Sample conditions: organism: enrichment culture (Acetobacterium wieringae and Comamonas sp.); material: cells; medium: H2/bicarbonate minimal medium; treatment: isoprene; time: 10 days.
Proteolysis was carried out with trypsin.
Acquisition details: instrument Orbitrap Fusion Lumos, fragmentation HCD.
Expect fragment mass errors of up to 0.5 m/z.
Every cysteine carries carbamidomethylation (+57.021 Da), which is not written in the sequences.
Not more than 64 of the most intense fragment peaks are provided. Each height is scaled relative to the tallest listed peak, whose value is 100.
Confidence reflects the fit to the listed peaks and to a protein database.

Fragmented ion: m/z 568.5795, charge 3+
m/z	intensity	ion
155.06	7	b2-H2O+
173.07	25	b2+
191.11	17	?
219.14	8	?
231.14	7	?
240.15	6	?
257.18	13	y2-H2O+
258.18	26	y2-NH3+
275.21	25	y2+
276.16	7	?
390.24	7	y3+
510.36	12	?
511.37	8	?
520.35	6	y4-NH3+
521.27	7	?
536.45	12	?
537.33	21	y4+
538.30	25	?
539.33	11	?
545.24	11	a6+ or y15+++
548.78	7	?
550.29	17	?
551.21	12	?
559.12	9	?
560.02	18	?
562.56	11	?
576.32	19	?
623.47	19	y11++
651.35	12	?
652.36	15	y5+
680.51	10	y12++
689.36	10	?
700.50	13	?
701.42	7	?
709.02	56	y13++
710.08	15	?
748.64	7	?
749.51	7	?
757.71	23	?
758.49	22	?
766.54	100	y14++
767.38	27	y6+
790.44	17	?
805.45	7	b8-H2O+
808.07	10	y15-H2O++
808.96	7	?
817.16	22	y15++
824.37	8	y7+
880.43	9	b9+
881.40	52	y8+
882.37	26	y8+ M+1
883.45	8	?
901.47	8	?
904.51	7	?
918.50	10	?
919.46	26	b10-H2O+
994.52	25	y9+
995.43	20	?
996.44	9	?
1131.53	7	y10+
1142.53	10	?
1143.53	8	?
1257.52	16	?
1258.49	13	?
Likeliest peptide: ATN(+0.98)GNNHLGGDDFDQK 85%; alternatively ATNGN(+0.98)NHLGGDDFDQK 10%
PTMs: deamidation on N3 | Elemental formula: C69H102N22O29 | Monoisotopic mass: 1702.7183 Da | Measured neutral mass: 1702.717 Da